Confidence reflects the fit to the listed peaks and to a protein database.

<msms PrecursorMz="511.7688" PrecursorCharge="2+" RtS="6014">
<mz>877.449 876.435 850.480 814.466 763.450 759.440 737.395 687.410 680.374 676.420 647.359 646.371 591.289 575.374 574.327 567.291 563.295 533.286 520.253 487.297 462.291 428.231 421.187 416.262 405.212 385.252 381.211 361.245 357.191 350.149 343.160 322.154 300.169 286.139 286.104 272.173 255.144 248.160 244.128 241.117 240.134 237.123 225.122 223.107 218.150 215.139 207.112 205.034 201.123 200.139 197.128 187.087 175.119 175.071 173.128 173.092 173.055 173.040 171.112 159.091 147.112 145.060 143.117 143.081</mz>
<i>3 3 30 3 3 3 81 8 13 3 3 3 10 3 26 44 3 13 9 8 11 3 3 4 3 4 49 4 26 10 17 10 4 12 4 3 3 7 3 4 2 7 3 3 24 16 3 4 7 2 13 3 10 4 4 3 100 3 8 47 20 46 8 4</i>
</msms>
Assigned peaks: 147.112 [y1], 218.150 [y2], 381.211 [y3], 567.291 [y4], 680.374 [y5], 737.395 [y6], 850.480 [y7], 173.055 [b1], 286.139 [b2], 343.160 [b3], 200.139 [y2-H2O], 201.123 [y2-NH3], 145.060 [a1], 143.117 [int. IG-CO], 171.112 [int. IG], 272.173 [int. LW-CO], 300.169 [int. LW], 322.154 [int. WY-CO], 350.149 [int. WY], 357.191 [int. GLW], 421.187 [int. WYA], 520.253 [int. GLWY], 159.091 [imm W]
Match: (carb)-EIGLWYAK (0.90)
Elemental formula: C49H71N11O13
Calculated mass: 1021.5233 Da
Mass error: -0.2 ppm
Bonds covered: 7 of 7
Source protein: ATP-dependent DNA/RNA helicase DHX36 (Dhx36, D4A2Z8)
Protein positions: 53-60
Protein's organism: Rattus norvegicus
Neutral mass: 1021.523 Da
Residues the ladder does not order: none

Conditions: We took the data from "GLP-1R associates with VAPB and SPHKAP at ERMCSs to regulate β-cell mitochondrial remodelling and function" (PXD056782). In terms of species, the sample is from Rattus norvegicus. Recorded for this sample: material: beta cell line (insulinoma cells); extract: anti-FLAG co-immunoprecipitate, on-bead tryptic digest. The digest was prepared with trypsin. Fragmentation: HCD; instrument: Q Exactive.